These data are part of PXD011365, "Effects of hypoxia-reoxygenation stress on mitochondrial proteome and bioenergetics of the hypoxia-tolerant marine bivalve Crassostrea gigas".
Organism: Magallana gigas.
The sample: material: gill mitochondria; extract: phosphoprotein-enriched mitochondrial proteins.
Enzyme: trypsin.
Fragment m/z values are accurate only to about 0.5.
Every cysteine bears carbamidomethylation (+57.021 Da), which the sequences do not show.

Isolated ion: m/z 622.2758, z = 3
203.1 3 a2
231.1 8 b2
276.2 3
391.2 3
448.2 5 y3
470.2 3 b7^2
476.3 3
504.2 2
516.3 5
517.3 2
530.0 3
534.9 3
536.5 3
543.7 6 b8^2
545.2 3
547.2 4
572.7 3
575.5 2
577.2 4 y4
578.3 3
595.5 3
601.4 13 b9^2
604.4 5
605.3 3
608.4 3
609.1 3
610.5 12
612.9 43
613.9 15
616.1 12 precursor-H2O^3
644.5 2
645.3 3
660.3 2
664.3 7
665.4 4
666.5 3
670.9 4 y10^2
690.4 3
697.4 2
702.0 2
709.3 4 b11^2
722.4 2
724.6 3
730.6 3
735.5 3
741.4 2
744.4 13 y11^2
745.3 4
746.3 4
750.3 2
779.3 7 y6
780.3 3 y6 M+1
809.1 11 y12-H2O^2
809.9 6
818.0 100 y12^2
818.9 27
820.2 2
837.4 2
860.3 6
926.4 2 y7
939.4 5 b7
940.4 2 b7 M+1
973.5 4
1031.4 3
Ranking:
  TEFFREEFDSESWR, probability 0.99
Molecular formula: C84H113N21O28; Monoisotopic mass: 1863.8064 Da; Mass error: -0.4 ppm; Intensity explained: 47%; Precursor neutral mass: 1863.806 Da